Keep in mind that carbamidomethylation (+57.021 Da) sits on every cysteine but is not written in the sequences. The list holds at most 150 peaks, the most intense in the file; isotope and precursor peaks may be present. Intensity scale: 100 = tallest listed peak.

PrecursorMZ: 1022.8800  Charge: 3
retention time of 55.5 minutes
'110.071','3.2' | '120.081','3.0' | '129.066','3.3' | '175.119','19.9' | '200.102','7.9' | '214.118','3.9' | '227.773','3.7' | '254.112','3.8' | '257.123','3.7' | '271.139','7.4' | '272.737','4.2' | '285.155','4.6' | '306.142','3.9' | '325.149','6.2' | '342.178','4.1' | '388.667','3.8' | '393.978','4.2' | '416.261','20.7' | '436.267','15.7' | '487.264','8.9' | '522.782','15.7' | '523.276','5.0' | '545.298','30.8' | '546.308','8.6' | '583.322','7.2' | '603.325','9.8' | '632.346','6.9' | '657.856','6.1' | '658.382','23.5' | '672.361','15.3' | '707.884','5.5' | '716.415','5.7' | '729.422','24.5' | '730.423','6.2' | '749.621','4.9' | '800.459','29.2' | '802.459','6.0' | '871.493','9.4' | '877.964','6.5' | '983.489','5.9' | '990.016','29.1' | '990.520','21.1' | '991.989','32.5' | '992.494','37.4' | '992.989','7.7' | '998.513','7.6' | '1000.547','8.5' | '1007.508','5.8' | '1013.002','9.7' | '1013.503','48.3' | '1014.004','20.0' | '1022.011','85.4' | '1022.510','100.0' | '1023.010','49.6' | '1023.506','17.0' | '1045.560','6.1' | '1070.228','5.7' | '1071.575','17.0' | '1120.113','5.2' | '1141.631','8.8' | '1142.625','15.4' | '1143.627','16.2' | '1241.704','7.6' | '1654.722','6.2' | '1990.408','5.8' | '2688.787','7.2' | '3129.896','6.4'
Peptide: AGHPVVAAQAAAVQAAAAQAAVAAQ[+0.9840]AAALEQLR (prob. 99%)
Modified residues: deamidation on Q25
Elemental formula: C132H220N42O42
Mass error: -6.1 ppm
Backbone bonds with an ion: 17 of 32
Source protein: AT-rich interactive domain-containing protein 3A (ARID3A, Q99856)
Location: 418-450
Protein's organism: Homo sapiens
Ion assignments: 175.119: y_1; 416.261: y_3; 545.298: y_4; 658.382: y_5; 729.422: y_6; 800.459: y_7; 871.493: y_8; 1000.547: y_9; 1071.575: y_10; 1142.625: y_11; 1241.704: y_12; 129.066: b_2; 632.346: b_7; 487.264: b_11 2+; 522.782: b_12 2+; 1143.627: b_13; 877.964: b_20 2+; 990.016: b_23-NH3 2+; 200.102: int AQ; 214.118: int AAA; 271.139: int AAQ; 285.155: int AAAA; 342.178: int AAQA; 110.071: imm(H); 730.423: y_6 isotope; 990.520: b_23-NH3 2+ isotope

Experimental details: The material is from Homo sapiens. Fragmentation = HCD.